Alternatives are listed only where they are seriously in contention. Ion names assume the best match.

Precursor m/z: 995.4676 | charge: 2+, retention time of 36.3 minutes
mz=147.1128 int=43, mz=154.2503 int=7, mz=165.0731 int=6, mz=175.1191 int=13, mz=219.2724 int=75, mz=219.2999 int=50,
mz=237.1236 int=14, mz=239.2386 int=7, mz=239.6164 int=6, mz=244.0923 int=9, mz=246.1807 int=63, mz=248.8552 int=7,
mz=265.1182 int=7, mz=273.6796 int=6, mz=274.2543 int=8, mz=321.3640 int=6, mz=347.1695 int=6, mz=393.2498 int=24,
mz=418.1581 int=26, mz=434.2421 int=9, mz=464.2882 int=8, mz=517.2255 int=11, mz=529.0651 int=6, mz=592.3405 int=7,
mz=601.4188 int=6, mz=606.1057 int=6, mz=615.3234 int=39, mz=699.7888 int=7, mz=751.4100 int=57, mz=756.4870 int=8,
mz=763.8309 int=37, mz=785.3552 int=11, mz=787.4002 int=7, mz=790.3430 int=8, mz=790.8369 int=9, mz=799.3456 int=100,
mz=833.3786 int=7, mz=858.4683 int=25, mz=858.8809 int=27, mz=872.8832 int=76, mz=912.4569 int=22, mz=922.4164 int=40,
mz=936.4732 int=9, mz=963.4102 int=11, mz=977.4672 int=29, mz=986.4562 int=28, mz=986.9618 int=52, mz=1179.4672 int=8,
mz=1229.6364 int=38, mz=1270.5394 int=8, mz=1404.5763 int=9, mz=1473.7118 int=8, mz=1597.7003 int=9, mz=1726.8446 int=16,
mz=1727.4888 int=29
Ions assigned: 799.3456 -> b14++ | 872.8832 -> b15++ | 246.1807 -> y2 | 986.9618 -> precursor-NH3++ | 147.1128 -> y1 | 922.4164 -> b16++ | 615.3234 -> y10++ | 1229.6364 -> y10 | 763.8309 -> b13++ | 986.4562 -> precursor-H2O++ | 418.1581 -> b4 | 393.2498 -> y3 | 517.2255 -> b5 | 1597.7003 -> b14 | 244.0923 -> NE internal | 790.8369 -> b14-NH3++ | 936.4732 -> y8 | 464.2882 -> y4 | 1270.5394 -> b11 | 1473.7118 -> y12 | 790.3430 -> b14-H2O++ | 592.3405 -> y5 | 699.7888 -> b12++ | 347.1695 -> QAF internal
Ranking: {"SSNEVEDHRSEQQAFVK": "99%"}
Precursor error: +0.9 ppm
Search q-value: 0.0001
Protein match: 205 kDa microtubule-associated protein (Map205, P23226)
Position in protein: 652-668
Observed mass: 1988.921 Da
Residues whose order the peaks leave open: S1-E4, E6-D7, H8-R9, S10-E11

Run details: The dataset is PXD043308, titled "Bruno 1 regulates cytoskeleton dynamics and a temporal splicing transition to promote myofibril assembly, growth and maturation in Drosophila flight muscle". The sample originates from Drosophila melanogaster. The digestion used trypsin. Instrument: Q Exactive HF; fragmentation: HCD.